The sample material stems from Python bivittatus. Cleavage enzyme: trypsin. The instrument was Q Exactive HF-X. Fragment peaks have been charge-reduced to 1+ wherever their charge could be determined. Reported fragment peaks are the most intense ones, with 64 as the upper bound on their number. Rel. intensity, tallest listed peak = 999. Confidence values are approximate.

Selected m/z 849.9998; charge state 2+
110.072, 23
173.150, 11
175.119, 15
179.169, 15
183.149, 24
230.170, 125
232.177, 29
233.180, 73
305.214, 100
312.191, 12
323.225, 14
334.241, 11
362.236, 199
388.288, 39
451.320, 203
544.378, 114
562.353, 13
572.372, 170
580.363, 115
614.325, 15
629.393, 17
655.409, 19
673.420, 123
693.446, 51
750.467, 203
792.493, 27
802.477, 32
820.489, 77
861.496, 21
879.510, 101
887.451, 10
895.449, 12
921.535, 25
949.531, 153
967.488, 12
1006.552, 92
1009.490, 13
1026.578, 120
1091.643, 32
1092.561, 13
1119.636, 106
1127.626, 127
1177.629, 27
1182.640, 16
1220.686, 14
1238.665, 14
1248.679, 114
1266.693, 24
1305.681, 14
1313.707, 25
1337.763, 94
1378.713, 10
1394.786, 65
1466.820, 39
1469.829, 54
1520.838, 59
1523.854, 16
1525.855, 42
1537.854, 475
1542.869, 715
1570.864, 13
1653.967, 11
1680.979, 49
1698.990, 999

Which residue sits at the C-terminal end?
K (lysine).

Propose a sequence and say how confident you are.
[+304.2071]-GPITFEGLEK[+304.2071] - 99%

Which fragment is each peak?
tag ion at 305.214 | int PIT at 312.191 | a1 at 334.241 | b1 at 362.236 | y1 at 451.320 | a3 at 544.378 | y2-H2O at 562.353 | b3 at 572.372 | y2 at 580.363 | b4-H2O at 655.409 | b4 at 673.420 | y3 at 693.446 | y4 at 750.467 | a5 at 792.493 | b5-H2O at 802.477 | b5 at 820.489 | y5-H2O at 861.496 | y5 at 879.510 | a6 at 921.535 | b6 at 949.531 | b7 at 1006.552 | y6 at 1026.578 | a8 at 1091.643 | b8 at 1119.636 | y7 at 1127.626 | a9 at 1220.686 | b9 at 1248.679 | y9 at 1337.763 | precursor at 1698.990